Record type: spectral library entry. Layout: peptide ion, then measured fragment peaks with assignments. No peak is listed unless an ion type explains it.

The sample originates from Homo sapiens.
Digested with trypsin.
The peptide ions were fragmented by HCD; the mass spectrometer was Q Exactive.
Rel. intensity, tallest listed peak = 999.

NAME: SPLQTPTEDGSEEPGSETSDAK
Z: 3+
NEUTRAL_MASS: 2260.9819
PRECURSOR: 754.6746
# M/Z, I, ion
891.412, 999, y(9)
527.288, 245, b(5)
794.361, 241, y(8)
218.151, 225, y(2)
521.259, 172, y(5)
426.238, 147, b(4)
199.073, 126, int SE-H2O
737.339, 117, y(7)
217.083, 112, int SE
199.109, 105, int TP
298.178, 105, b(3)
339.205, 90, int PLQ
181.098, 87, int TP-H2O
420.212, 83, y(4)
259.095, 83, int EE
509.275, 80, b(5)-H2O
1020.458, 80, y(10)
854.428, 78, b(8)
185.093, 74, b(2)
650.303, 70, y(6)
1026.488, 69, b(10)
446.209, 68, y(9)++
280.168, 66, b(3)-H2O
189.089, 66, int TS
836.415, 64, b(8)-H2O
873.398, 63, y(9)-H2O
371.160, 62, int EPGS
443.180, 58, int PTED
707.379, 56, b(7)-H2O
241.084, 55, int EE-H2O
1242.553, 54, b(12)
230.115, 51, int QT
157.098, 49, a(2)
END
Probability correct: 99%